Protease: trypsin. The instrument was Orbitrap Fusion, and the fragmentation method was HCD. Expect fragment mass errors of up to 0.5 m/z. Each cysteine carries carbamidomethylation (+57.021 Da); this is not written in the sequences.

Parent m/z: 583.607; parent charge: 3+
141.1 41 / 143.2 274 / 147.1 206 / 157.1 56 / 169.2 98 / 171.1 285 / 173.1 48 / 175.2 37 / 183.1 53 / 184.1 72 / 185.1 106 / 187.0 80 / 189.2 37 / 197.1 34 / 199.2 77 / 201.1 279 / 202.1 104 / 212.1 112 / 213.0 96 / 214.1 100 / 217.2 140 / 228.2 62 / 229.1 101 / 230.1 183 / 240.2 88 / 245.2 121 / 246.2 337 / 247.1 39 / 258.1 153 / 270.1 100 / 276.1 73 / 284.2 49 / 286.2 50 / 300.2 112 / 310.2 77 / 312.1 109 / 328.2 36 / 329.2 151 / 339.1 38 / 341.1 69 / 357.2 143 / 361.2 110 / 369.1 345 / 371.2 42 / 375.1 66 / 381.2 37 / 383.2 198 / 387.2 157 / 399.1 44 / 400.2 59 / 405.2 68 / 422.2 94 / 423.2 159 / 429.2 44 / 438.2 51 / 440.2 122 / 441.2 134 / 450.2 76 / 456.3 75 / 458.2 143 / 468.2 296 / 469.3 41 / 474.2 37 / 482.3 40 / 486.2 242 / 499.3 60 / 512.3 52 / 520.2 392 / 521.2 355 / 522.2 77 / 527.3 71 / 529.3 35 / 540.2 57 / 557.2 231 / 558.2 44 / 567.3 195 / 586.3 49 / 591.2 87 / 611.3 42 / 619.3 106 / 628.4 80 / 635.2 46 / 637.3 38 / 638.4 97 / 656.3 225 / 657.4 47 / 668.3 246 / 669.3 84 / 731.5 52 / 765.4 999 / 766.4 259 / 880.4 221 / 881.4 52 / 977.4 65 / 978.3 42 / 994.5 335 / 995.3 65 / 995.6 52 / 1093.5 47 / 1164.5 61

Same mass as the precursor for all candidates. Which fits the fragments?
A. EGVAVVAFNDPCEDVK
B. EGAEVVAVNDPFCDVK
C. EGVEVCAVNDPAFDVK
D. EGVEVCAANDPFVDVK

B, that is, EGAEVVAVNDPFCDVK. Count of matched b and y ions: 8 for A, 17 for B, 7 for C and 6 for D.

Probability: 0.99
Annotated peaks:
ion	m/z
y1	147.1
y2	246.2
y3	361.2
y4	521.2
y5	668.3
y6	765.4
y6^2+	383.2
y7	880.4
y8	994.5
y9	1093.5
y10	1164.5
b2	187.0
b3	258.1
b4	387.2
b5	486.2
b7	656.3
y2-18	228.2
y8-17	977.4
b3-18	240.2
b5-18	468.2
b6-18	567.3
b7-18	638.4
a3	230.1
a6	557.2
a7	628.4
b4-18 or b8-18^2+	369.1
b5-18 M+1	469.3
y4 M+1	522.2
b7 M+1	657.4
y5 M+1	669.3
y6 M+1	766.4
y7 M+1	881.4
y8-17 M+1	978.3